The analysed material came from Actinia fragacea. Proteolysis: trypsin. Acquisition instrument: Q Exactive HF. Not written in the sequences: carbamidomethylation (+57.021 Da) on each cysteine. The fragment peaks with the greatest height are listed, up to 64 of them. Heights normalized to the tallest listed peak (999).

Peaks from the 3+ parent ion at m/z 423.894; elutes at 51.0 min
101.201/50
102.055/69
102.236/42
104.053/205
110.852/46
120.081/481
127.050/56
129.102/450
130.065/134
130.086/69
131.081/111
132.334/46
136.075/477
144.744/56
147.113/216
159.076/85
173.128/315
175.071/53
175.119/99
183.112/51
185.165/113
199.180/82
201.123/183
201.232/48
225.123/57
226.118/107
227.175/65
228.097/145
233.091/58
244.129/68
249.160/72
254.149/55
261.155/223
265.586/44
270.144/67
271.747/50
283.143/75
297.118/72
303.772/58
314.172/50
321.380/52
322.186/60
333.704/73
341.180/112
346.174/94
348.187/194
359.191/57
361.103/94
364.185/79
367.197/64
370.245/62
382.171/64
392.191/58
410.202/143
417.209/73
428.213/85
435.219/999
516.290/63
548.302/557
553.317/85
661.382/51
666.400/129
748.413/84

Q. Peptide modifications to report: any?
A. Negative.

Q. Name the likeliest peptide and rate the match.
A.
- TFVSSVTVTSNK (0.90)
- TVFSSVTVTSNK (0.10)
These differ by one swap of neighbours.

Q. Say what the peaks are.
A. immonium F = 120.081; y1-H2O = 129.102; y1-NH3 = 130.086; y2++ = 131.081; y1 = 147.113; y4++ = 225.123; y2-NH3 = 244.129; y2 = 261.155; b3 = 348.187; b4-H2O = 417.209; b4 = 435.219; y5 = 548.302; y7 = 748.413

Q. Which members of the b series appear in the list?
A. b3 and b4.

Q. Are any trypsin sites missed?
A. Missed cleavages: none.

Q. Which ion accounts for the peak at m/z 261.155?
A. The ion observed at m/z 261.155 is y2. It represents the last 2 residues (NK), charge 1+.

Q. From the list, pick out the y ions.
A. y1, y2, y4, y5 and y7.